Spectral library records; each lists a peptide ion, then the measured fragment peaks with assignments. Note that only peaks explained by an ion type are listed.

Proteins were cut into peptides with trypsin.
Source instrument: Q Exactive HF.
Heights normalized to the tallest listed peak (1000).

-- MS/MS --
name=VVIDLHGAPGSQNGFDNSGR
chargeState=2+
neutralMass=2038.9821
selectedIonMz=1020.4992
peak 120.081 I=99 (imm(F))
peak 127.086 I=68 (internal-PG-CO)
peak 155.082 I=75 (internal-PG)
peak 171.149 I=365 (a2)
peak 175.119 I=204 (y1)
peak 195.087 I=187 (internal-HG)
peak 199.144 I=412 (b2)
peak 201.123 I=99 (internal-ID-CO)
peak 223.156 I=74 (internal-LH-CO)
peak 226.119 I=106 (internal-GAP)
peak 229.119 I=83 (internal-ID)
peak 251.151 I=87 (internal-LH)
peak 266.125 I=177 (internal-HGA)
peak 308.172 I=115 (internal-LHG)
peak 319.173 I=115 (y3)
peak 328.186 I=244 (internal-VID)
peak 379.207 I=80 (internal-LHGA)
peak 427.256 I=535 (b4)
peak 433.214 I=627 (y4)
peak 441.269 I=102 (internal-VIDL)
peak 677.398 I=153 (b6)
peak 734.415 I=209 (b7)
peak 752.336 I=83 (y7)
peak 777.457 I=94 (a8)
peak 805.451 I=168 (b8)
peak 1217.521 I=77 (y12-H2O)
peak 1218.509 I=111 (y12-NH3)
peak 1235.538 I=1000 (y12)
peak 1306.585 I=150 (y13)
peak 1345.597 I=72 (y14-H2O)
peak 1363.599 I=683 (y14)
peak 1500.653 I=296 (y15)
Posterior probability: 99%

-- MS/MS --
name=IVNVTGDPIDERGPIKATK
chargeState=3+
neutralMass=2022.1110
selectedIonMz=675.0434
peak 129.102 I=925 (y1-H2O)
peak 130.086 I=161 (y1-NH3)
peak 147.113 I=235 (y1)
peak 185.165 I=1000 (a2)
peak 213.160 I=552 (b2)
peak 230.149 I=87 (y2-H2O)
peak 240.134 I=82 (internal-VTG-H2O)
peak 248.161 I=275 (y2)
peak 258.145 I=90 (internal-VTG)
peak 274.102 I=86 (internal-TGD)
peak 301.186 I=89 (y3-H2O)
peak 319.197 I=300 (y3)
peak 326.171 I=126 (internal-DPI)
peak 327.204 I=476 (b3)
peak 372.189 I=97 (internal-NVTG)
peak 447.294 I=138 (y4)
peak 662.884 I=412 (y12 2+)
peak 799.425 I=153 (y15 2+)
peak 999.588 I=186 (y9)
peak 1114.607 I=78 (y10)
peak 1324.766 I=207 (y12)
Posterior probability: 99%